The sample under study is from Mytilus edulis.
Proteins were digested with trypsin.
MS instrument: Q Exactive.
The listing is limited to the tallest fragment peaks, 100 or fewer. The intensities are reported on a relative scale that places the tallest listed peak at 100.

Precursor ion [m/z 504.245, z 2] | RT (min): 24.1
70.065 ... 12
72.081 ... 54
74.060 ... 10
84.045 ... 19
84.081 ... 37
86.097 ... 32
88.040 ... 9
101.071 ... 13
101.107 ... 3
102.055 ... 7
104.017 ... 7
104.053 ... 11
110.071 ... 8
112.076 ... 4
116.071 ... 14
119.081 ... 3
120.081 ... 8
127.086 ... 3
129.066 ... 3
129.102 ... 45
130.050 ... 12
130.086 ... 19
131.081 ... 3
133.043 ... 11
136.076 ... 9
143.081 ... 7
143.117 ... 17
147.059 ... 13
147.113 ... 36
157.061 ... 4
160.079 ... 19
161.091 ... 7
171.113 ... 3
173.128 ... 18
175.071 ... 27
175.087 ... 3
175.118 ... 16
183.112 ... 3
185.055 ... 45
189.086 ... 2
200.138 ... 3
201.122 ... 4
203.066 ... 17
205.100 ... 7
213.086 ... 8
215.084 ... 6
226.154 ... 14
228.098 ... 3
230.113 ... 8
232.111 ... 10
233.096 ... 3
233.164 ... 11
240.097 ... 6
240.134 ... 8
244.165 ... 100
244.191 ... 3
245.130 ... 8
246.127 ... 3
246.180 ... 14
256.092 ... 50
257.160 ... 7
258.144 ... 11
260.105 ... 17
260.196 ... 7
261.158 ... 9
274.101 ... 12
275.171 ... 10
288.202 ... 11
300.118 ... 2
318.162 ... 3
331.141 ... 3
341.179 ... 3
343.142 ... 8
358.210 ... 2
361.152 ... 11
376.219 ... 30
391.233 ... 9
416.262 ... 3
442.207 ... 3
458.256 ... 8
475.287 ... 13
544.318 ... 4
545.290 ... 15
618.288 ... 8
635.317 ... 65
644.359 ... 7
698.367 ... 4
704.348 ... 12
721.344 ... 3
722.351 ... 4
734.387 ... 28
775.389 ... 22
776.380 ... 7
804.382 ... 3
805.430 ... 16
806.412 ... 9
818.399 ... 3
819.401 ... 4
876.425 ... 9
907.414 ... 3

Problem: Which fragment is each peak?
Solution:
147.11	y1+ +K
275.17	y2+ +Q
376.22	y3+ +T
475.29	y4+ +V
635.32	y5+ +C[+57.0215]
318.16	y5++
734.39	y6+ +V
203.07	b2+ +DS
274.10	b3+ +A
129.10	y1-H2O+
130.09	y1-NH3+
257.16	y2-H2O+
258.14	y2-NH3+
358.21	y3-H2O+
458.26	y4-NH3+
618.29	y5-NH3+
185.06	b2-H2O+
256.09	b3-H2O+
88.04	a1+
175.07	a2+
331.14	AVC[+57.0215] internal
343.14	C[+57.0215]VT-H2O internal
361.15	C[+57.0215]VT internal
72.08	Imm-V
74.06	Imm-T
84.05	Imm-Q-NH3
84.08	Imm-K-NH3
101.07	Imm-Q
101.11	Imm-K
133.04	Imm-C(cam)

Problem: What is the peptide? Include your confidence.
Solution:
1. DSAVC[+57.0215]VTQK, probability 99%

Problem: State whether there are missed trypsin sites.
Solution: None were missed.

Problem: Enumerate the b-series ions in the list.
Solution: b2 and b3.

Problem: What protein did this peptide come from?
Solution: Proteasome subunit alpha type (MEDL_52986, A0A8S3UDH9), residues 46 to 54.